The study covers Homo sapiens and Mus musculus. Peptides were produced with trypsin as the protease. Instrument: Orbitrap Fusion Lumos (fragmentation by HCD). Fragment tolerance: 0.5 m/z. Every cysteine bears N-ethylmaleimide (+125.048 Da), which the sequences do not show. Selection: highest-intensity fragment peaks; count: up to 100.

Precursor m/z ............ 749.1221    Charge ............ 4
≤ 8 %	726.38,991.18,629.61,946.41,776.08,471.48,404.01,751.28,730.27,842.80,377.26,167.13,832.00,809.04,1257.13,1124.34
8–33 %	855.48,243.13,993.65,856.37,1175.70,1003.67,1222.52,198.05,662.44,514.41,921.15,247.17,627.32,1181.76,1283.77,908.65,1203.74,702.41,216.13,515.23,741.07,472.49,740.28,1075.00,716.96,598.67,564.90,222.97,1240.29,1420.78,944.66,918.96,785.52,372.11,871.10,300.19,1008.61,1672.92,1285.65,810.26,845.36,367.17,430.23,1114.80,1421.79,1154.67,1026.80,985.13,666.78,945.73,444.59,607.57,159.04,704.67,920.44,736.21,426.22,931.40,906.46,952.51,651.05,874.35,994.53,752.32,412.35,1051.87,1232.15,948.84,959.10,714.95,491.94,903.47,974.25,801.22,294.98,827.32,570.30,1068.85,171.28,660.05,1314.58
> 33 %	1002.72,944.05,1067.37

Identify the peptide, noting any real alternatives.
SKDALESNYVSEHLHEWIDLIFGYK
Reliability: 0.99
Other possibilities: none

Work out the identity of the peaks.
y15++ 944.05
y7+ 855.48
y16++ 993.65
b12++ 662.44
y4+ 514.41
y5+ 627.32
y10+ 1283.77
b2+ 216.13
y17++ 1075.00
y20++ 1240.29
y11+ 1420.78
b9+ 1008.61
b8+ 845.36
y3+ 367.17
y11+ 13C 1421.79
y9+ 1154.67
imm W 159.04
b16++ 920.44
y15+++ 629.61

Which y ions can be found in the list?
y3, y4, y5, y7, y9, y10, y11, y15, y16, y17 and y20.

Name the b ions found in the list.
b2, b8, b9, b12 and b16.